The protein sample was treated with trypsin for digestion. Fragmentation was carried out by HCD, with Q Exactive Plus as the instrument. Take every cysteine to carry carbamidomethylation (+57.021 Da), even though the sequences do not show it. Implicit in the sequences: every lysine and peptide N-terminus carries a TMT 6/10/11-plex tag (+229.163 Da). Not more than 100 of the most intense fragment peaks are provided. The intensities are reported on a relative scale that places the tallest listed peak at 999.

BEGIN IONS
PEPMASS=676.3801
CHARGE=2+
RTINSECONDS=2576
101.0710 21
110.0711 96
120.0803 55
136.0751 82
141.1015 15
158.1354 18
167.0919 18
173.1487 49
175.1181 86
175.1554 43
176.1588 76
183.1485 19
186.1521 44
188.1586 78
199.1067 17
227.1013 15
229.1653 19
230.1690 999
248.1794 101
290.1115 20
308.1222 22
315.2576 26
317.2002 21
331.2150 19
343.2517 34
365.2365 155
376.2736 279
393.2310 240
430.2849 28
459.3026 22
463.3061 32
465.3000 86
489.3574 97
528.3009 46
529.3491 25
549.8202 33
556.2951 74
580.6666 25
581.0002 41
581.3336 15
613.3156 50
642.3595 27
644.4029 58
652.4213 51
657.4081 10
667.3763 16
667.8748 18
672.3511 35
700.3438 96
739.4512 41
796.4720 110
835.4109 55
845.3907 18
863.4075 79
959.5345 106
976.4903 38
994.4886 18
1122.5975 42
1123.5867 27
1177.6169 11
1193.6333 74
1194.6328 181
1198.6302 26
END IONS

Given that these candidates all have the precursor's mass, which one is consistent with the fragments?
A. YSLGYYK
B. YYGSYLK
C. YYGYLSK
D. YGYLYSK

YYGSYLK, candidate B.

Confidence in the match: 90%
Fragment matches:
230.1690	intact tag
376.2736	y1
393.2310	b1
365.2365	a1
796.4720	y5
959.5345	y6
489.3574	y2
700.3438	b4
136.0751	Y immonium
863.4075	b5
556.2951	b2
835.4109	a5
652.4213	y3
613.3156	b3
528.3009	a2
739.4512	y4
976.4903	b6
672.3511	a4
308.1222	internal-YGS
290.1115	internal-YGS-H2O
667.8748	prec-NH3 2+
845.3907	b5-H2O
667.3763	prec-H2O 2+